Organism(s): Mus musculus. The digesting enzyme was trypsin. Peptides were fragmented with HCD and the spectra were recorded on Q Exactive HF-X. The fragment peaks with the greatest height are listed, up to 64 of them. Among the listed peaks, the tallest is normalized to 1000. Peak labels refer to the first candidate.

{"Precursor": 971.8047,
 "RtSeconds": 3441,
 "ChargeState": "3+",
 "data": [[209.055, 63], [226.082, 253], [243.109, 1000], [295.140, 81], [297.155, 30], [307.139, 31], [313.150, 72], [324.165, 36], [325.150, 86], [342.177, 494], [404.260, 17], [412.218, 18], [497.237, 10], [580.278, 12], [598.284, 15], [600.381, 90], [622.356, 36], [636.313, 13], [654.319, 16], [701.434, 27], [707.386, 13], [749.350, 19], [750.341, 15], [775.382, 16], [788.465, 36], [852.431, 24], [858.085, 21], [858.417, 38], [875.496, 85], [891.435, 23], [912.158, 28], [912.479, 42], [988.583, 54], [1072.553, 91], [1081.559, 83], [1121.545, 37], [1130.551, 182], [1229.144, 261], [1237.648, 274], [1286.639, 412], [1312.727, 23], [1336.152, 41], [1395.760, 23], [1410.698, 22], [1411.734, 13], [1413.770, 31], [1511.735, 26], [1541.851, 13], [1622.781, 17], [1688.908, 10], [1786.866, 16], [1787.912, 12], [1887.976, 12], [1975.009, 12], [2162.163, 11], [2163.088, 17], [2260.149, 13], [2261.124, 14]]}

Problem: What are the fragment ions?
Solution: 243.11 is b2, 342.18 is b3, 1286.64 is y24²⁺, 1237.65 is y24-H3PO4²⁺, 226.08 is b2-NH3, 1130.55 is y21²⁺, 600.38 is y5, 325.15 is b3-NH3, 875.50 is y8, 1081.56 is y21-H3PO4²⁺, 295.14 is int(PSQ-H2O), 313.15 is int(PSQ), 988.58 is y9, 1336.15 is y25²⁺, 858.42 is y24³⁺+i, 1121.55 is y21-H2O²⁺, 324.17 is b3-H2O, 622.36 is y12²⁺, 788.47 is y7, 1413.77 is y14-H3PO4, 701.43 is y6, 1511.74 is y14, 1312.73 is y13-H3PO4, 1410.70 is y13, 858.09 is y24³⁺, 412.22 is int(QVPS), 404.26 is y3, 1622.78 is y15-NH3, 654.32 is b6, 1786.87 is y16, 598.28 is int(PSQPST), 1541.85 is y15-H3PO4, 636.31 is b6-H2O, 707.39 is y14-H3PO4²⁺, 497.24 is int(PSQPS), 1688.91 is y16-H3PO4

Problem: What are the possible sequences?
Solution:
1) NQVPSQPSTSTFQTS(+79.97)PSALSSTPVRTK (95%)